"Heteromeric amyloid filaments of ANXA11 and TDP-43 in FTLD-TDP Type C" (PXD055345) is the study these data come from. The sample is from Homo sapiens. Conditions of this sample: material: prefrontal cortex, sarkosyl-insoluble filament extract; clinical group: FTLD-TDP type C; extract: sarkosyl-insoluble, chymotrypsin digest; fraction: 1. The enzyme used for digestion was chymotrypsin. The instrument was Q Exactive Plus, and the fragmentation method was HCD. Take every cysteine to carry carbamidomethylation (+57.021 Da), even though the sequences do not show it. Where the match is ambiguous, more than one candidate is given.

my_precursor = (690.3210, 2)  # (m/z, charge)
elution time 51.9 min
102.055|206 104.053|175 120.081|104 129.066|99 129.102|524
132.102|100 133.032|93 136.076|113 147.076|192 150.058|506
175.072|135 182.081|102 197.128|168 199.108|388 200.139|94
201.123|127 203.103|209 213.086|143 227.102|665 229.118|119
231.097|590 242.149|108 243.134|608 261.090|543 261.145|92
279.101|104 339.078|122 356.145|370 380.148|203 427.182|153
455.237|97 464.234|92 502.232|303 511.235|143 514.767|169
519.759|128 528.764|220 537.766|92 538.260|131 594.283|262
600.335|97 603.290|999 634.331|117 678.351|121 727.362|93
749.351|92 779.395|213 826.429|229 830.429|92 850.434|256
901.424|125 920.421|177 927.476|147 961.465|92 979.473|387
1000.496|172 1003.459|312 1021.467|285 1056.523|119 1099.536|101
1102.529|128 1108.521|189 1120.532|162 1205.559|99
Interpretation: SSPEEATKAVTEM (confident, 99%)
Modifications: none; Molecular formula: C56H94N14O24S; Monoisotopic mass: 1378.6286 Da; Mass error: -0.8 ppm; Share of listed intensity explained: 40%; Cleavages seen: 10 of 12; Specificity: one end was not made by the enzyme; Order taken from the database: K8-A9
Ions assigned: 150.058 [y1], 279.101 [y2], 380.148 [y3], 678.351 [y6], 779.395 [y7], 850.434 [y8], 979.473 [y9], 1108.521 [y10], 1205.559 [y11], 603.290 [y11 2+], 175.072 [b2], 901.424 [b9], 1000.496 [b10], 261.090 [y2-H2O], 961.465 [y9-H2O], 594.283 [y11-H2O 2+], 147.076 [a2], 356.145 [internal PEE], 427.182 [internal PEEA], 102.055 [imm. E], 104.053 [imm. M]